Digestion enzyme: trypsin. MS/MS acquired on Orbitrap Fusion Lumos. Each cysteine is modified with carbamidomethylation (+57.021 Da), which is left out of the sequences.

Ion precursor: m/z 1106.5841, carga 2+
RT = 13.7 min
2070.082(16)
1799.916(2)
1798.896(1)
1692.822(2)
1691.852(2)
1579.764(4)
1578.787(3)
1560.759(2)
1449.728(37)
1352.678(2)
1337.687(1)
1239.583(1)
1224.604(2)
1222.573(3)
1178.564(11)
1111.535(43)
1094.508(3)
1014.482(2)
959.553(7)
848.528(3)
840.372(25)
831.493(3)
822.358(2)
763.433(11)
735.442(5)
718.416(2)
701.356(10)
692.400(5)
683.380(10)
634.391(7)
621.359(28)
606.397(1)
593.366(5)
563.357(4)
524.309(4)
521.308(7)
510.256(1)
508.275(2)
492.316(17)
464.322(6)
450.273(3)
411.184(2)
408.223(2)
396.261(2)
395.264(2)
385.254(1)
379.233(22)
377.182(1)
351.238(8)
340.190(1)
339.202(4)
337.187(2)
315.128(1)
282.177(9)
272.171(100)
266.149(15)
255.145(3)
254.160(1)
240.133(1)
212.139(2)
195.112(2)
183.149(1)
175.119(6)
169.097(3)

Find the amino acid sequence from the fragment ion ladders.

Taking the precursor at m/z 1106.5841 with its charge of 2+, we get a neutral mass of 2211.154 Da.

The y series goes from the C-terminus, and its starting value is water plus a proton (19.018):
y1 175.119: +156.101 = R
y2 272.171: +97.052 = P
y 701.356: +429.185 = a gap, left open
y 1014.482: +313.126 = a gap, left open
y 1111.535: +97.053 = P
y 1239.583: +128.048 = Q
y 1352.678: +113.095 = L/I
y 1449.728: +97.050 = P
y 1691.852: +242.124 = a gap that fits E + L/I, or K + N (order open)
y 2070.082: +378.230 = a gap, left open
Beyond the last y ion, up to the whole peptide (MH+): 142.08 = perhaps A + A

b series, N-terminal end first, starting from the mass of a proton (1.007):
b 240.133: +239.126 = a gap, left open
b 337.187: +97.054 = P
b 408.223: +71.036 = A
b 521.308: +113.085 = L/I
b 634.391: +113.083 = L/I
b 763.433: +129.042 = E

The complement of y 2070.082 lies 97.05 from b 240.133: P

Together the steps give {142.08}PPALLEPLQP{313.126}{429.185}PR, with each open stretch written as its mass. Read L as L or I.

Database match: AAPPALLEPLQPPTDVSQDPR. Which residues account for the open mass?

The gap of 142.08 is AA, calculated 142.074.
The gap of 313.126 is PTD, calculated 313.127.
The gap of 429.185 is VSQD, calculated 429.186.
Calculated mass 2211.154 Da; observed 2211.154 Da.

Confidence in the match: confident, 99%
Peak identities:
y1 175.119
y2 272.171
y6 701.356
y9 1014.482
y10 1111.535
y11 1239.583
y12 1352.678
y13 1449.728
y15 1691.852
y19 2070.082
b3 240.133
b4 337.187
b5 408.223
b6 521.308
b7 634.391
b8 763.433
y2-H2O 254.160
y2-NH3 255.145
y10-NH3 1094.508
y11-NH3 1222.573
y14-H2O 1560.759
a3 212.139
a7 606.397
a8 735.442
internal AP 169.097
internal PP 195.112
internal APP 266.149
internal PLQ 339.202
internal PPAL 379.233
internal PALL 395.264
internal PPTD 411.184
internal PPALL 492.316
internal PPTDV 510.256
internal PALLE 524.309
internal PPALLE 621.359